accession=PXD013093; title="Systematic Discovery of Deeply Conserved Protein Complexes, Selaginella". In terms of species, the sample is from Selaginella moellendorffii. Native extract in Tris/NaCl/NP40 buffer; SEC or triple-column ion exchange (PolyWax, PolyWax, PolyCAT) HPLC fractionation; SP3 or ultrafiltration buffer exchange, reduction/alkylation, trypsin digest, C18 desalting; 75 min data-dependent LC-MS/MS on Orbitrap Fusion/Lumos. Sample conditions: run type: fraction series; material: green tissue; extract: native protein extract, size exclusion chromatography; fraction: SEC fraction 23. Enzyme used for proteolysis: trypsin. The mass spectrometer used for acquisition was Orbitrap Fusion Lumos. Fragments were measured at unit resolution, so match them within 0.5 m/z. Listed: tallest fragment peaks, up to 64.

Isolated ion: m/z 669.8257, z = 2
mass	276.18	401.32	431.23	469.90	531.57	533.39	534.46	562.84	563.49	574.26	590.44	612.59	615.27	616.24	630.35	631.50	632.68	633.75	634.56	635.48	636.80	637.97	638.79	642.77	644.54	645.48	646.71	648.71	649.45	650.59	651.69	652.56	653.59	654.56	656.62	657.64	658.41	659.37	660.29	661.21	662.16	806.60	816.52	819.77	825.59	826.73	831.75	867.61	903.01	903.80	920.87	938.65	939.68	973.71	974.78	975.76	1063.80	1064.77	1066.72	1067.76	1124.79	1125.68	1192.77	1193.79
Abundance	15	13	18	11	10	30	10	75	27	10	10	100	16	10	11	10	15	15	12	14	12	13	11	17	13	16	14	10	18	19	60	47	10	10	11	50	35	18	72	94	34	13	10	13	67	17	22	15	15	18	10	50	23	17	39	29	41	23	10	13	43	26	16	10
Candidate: DVGELYEKEEK (confidence 99%)
PTMs: none
Mass error: +1.3 ppm
Matched intensity: 45%
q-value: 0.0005
Order not shown by the fragments: Y6-E7, K8-E9
Assigned peaks:
  276.18 y2
  401.32 b4
  469.90 y7^2
  533.39 y4
  534.46 y4 iso1
  562.84 y9^2
  612.59 y10^2
  645.48 y5-NH3
  661.21 p-H2O^2
  806.60 b7
  825.59 y6
  826.73 y6 iso1
  938.65 y7
  939.68 y7 iso1
  1063.80 b9
  1064.77 b9 iso1
  1067.76 y8
  1124.79 y9
  1125.68 y9 iso1
  1192.77 b10
  1193.79 b10 iso1